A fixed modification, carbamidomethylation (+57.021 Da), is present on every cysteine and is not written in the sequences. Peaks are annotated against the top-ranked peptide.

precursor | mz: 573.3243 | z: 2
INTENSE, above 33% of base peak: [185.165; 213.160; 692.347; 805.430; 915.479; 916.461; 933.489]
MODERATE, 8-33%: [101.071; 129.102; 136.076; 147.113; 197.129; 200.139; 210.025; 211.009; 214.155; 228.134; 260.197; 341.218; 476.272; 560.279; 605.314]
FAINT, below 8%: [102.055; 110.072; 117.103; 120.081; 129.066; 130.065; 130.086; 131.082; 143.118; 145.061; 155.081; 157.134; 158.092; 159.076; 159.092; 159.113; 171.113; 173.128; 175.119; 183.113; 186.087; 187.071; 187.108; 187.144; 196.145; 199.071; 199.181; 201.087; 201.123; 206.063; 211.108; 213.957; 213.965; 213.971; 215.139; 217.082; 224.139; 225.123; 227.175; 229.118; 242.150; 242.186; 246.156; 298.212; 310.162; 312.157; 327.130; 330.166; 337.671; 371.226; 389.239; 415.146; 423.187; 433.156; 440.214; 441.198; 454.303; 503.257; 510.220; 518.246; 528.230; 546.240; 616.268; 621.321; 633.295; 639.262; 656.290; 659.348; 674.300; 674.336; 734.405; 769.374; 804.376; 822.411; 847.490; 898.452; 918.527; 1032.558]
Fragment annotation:
147.11 y1
260.20 y2
389.24 y3
476.27 y4
605.31 y5
692.35 y6
805.43 y7
933.49 y8
1032.56 y9
213.16 b2
341.22 b3
454.30 b4
129.10 y1-H2O
130.09 y1-NH3
242.19 y2-H2O
371.23 y3-H2O
674.34 y6-H2O
337.67 y6-H2O++
915.48 y8-H2O
916.46 y8-NH3
185.17 a2
173.13 LS-CO internal
183.11 LS-H2O internal
199.07 SE-H2O internal
200.14 VQ-CO internal
201.12 LS internal
214.16 QL-CO internal
217.08 SE internal
228.13 VQ internal
242.15 QL internal
312.16 LSE-H2O internal
330.17 LSE internal
433.16 SESE internal
101.07 immonium Q
102.06 immonium E
Candidate sequences:
1) LVQLSESEIK (prob. 0.99)
Molecular formula: C50H88N12O18
Calculated monoisotopic mass: 1144.6340 Da
Precursor mass error: +0.1 ppm
Matched intensity: 71%
Residues the ladder does not order: none

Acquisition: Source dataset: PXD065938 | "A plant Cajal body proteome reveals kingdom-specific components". Sample species: Nicotiana benthamiana. Sample details: material: leaf; extract: streptavidin-enriched biotinylated proteins; treatment: biotin labelling; method: Q Exactive HF, top7; pooled peak list. Digestion protease: trypsin. Note that fragments of known charge are reported as if singly charged.